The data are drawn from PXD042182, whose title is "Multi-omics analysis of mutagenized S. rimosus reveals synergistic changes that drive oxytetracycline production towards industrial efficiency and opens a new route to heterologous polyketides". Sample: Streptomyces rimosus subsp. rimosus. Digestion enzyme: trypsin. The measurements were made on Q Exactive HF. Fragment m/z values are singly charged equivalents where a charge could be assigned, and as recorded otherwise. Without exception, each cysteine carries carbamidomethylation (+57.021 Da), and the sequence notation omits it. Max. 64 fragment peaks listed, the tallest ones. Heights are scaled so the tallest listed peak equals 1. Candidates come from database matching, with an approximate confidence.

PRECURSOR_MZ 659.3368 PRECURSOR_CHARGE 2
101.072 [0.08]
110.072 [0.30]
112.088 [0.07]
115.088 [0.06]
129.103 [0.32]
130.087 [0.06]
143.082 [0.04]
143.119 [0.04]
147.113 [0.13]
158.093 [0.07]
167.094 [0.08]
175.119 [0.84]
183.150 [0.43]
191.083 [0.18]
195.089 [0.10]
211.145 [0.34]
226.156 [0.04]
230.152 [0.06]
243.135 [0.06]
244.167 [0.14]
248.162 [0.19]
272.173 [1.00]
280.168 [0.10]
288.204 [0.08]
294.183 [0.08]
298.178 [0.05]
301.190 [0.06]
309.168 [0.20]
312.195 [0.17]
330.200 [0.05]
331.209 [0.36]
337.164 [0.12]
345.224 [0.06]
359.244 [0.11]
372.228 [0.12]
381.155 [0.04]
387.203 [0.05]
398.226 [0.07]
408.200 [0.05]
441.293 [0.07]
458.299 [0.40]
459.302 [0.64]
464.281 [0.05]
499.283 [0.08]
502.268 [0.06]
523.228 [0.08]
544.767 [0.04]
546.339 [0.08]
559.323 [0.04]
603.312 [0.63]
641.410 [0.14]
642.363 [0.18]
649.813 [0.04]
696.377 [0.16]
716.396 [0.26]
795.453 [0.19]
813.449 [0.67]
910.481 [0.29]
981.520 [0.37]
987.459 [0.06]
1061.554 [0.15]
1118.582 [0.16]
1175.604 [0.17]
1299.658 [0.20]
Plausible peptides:
1) AAGHADVHLDGVR: 99%
Formula: C55H88N20O18
Monoisotopic mass: 1316.6585 Da
Precursor error: +0.4 ppm
Explained intensity: 32%
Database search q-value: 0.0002
Protein: Glutaryl-CoA dehydrogenase (acd, A0ABY3Z0D7)
Residues: 193-205
Taxon: Streptomyces rimosus
Observed mass: 1316.659 Da
Residues whose order the peaks leave open: L9-D10, G11-V12
Labelled peaks:
101.072 [0.08] (unknown)
110.072 [0.30] (immonium H)
112.088 [0.07] (immonium R-NH3)
115.088 [0.06] (a2)
129.103 [0.32] (unknown)
130.087 [0.06] (unknown)
143.082 [0.04] (b2)
143.119 [0.04] (unknown)
147.113 [0.13] (unknown)
158.093 [0.07] (y1-NH3)
167.094 [0.08] (unknown)
175.119 [0.84] (y1)
183.150 [0.43] (unknown)
191.083 [0.18] (unknown)
195.089 [0.10] (unknown)
211.145 [0.34] (unknown)
226.156 [0.04] (unknown)
230.152 [0.06] (unknown)
243.135 [0.06] (unknown)
244.167 [0.14] (unknown)
248.162 [0.19] (unknown)
272.173 [1.00] (unknown)
280.168 [0.10] (unknown)
288.204 [0.08] (unknown)
294.183 [0.08] (unknown)
298.178 [0.05] (unknown)
301.190 [0.06] (unknown)
309.168 [0.20] (a4)
312.195 [0.17] (unknown)
330.200 [0.05] (unknown)
331.209 [0.36] (y3)
337.164 [0.12] (b4)
345.224 [0.06] (unknown)
359.244 [0.11] (unknown)
372.228 [0.12] (unknown)
381.155 [0.04] (int(GHAD))
387.203 [0.05] (unknown)
398.226 [0.07] (y7²⁺)
408.200 [0.05] (b5)
441.293 [0.07] (unknown)
458.299 [0.40] (unknown)
459.302 [0.64] (unknown)
464.281 [0.05] (unknown)
499.283 [0.08] (unknown)
502.268 [0.06] (unknown)
523.228 [0.08] (b6)
544.767 [0.04] (unknown)
546.339 [0.08] (unknown)
559.323 [0.04] (y5)
603.312 [0.63] (unknown)
641.410 [0.14] (unknown)
642.363 [0.18] (unknown)
649.813 [0.04] (unknown)
696.377 [0.16] (y6)
716.396 [0.26] (unknown)
795.453 [0.19] (y7)
813.449 [0.67] (unknown)
910.481 [0.29] (y8)
981.520 [0.37] (y9)
987.459 [0.06] (b10)
1061.554 [0.15] (unknown)
1118.582 [0.16] (y10)
1175.604 [0.17] (y11)
1299.658 [0.20] (unknown)